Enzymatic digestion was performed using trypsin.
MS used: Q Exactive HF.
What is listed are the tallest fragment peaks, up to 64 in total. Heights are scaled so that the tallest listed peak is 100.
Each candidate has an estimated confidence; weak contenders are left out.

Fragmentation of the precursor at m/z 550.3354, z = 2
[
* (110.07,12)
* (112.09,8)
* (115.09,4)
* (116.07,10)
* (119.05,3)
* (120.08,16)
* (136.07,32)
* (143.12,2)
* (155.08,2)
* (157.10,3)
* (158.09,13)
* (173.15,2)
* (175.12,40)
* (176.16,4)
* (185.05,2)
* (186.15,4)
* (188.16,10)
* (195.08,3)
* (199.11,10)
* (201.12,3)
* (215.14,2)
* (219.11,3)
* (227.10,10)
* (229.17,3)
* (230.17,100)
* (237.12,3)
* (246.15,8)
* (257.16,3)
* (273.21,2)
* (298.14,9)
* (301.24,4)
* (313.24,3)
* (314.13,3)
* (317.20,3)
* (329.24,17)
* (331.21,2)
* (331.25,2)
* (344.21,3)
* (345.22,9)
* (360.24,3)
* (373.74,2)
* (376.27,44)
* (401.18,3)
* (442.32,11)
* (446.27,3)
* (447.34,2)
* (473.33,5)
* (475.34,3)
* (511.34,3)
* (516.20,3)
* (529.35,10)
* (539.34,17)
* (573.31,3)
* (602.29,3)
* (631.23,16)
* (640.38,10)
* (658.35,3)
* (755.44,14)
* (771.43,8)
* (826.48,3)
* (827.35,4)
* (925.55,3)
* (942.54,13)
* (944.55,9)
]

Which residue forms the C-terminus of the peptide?
Residue: arginine (R).

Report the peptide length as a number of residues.
8 amino acid residues.

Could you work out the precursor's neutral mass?
Mass (neutral) 1098.656 Da, computed as (m/z − 1.00728) × 2.

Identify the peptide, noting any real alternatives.
1. [TMT6plex]-VLSPEAVR	secure, 99%

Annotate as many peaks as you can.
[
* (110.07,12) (unassigned)
* (112.09,8) (imm(R-17))
* (115.09,4) (unassigned)
* (116.07,10) (unassigned)
* (119.05,3) (unassigned)
* (120.08,16) (unassigned)
* (136.07,32) (unassigned)
* (143.12,2) (unassigned)
* (155.08,2) (unassigned)
* (157.10,3) (unassigned)
* (158.09,13) (y1-17)
* (173.15,2) (unassigned)
* (175.12,40) (y1)
* (176.16,4) (unassigned)
* (185.05,2) (unassigned)
* (186.15,4) (unassigned)
* (188.16,10) (unassigned)
* (195.08,3) (unassigned)
* (199.11,10) (unassigned)
* (201.12,3) (unassigned)
* (215.14,2) (unassigned)
* (219.11,3) (unassigned)
* (227.10,10) (unassigned)
* (229.17,3) (unassigned)
* (230.17,100) (tag ion)
* (237.12,3) (unassigned)
* (246.15,8) (unassigned)
* (257.16,3) (y2-17)
* (273.21,2) (unassigned)
* (298.14,9) (internal-PEA)
* (301.24,4) (a1)
* (313.24,3) (unassigned)
* (314.13,3) (internal-SPE)
* (317.20,3) (unassigned)
* (329.24,17) (b1)
* (331.21,2) (unassigned)
* (331.25,2) (unassigned)
* (344.21,3) (unassigned)
* (345.22,9) (y3)
* (360.24,3) (unassigned)
* (373.74,2) (unassigned)
* (376.27,44) (unassigned)
* (401.18,3) (unassigned)
* (442.32,11) (b2)
* (446.27,3) (unassigned)
* (447.34,2) (unassigned)
* (473.33,5) (unassigned)
* (475.34,3) (unassigned)
* (511.34,3) (b3-18)
* (516.20,3) (unassigned)
* (529.35,10) (b3)
* (539.34,17) (unassigned)
* (573.31,3) (unassigned)
* (602.29,3) (unassigned)
* (631.23,16) (unassigned)
* (640.38,10) (unassigned)
* (658.35,3) (y6)
* (755.44,14) (b5)
* (771.43,8) (y7)
* (826.48,3) (b6)
* (827.35,4) (unassigned)
* (925.55,3) (b7)
* (942.54,13) (unassigned)
* (944.55,9) (unassigned)
]

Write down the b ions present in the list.
b1, b2, b3, b5, b6 and b7.

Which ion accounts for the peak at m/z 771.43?
Identity of m/z 771.43: y7 - the last 7 residues (LSPEAVR), charge 1+.